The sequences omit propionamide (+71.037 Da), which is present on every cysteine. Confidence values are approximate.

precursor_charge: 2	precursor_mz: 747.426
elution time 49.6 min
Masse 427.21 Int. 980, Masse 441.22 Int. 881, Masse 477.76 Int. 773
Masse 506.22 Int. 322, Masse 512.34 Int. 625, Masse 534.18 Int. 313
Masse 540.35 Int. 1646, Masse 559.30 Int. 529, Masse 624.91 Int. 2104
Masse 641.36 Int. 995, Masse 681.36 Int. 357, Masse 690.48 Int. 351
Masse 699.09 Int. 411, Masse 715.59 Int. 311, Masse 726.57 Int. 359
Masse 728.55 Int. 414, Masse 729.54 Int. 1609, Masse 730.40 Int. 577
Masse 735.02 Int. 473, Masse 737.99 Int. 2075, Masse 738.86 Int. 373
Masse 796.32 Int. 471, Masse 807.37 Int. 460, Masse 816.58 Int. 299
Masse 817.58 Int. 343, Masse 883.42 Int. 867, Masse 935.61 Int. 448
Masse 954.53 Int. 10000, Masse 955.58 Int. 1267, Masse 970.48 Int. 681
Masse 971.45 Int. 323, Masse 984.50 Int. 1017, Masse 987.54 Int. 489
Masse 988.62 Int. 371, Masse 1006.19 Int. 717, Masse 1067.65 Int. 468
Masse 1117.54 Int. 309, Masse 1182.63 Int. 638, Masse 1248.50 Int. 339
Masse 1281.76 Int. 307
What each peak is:
mz,ion
559.30,y5
729.54,y7 +GL
954.53,y9 +PQ
477.76,y9^2
1067.65,y10 +I
1182.63,y11 +D
1281.76,y12 +V
641.36,y12^2
540.35,b5
935.61,b9
512.34,a5
427.21,b4 or y4-H2O
730.40,y7 M+1
955.58,y9 M+1
Candidate sequences:
- IVVDIPQGLNAAQR, probability 0.99
PTMs: none | Molecular formula: C65H112N20O20 | Intensity explained: 57% | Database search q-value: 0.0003 | Precursor neutral mass: 1492.837 Da

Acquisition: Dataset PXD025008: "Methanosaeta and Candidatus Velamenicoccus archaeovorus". The sample: run type: fraction series; organism: Methanosaeta and Candidatus Velamenicoccus archaeovorus (enrichment culture); material: cells; medium: methanogenic medium with limonene as carbon source; extract: 10 000 S pellet (10kS cells); fraction: gel slice 10. Digested with trypsin. Tandem mass spectra were obtained on LTQ Orbitrap Velos by means of CID fragmentation. Fragment m/z values are accurate only to about 0.5.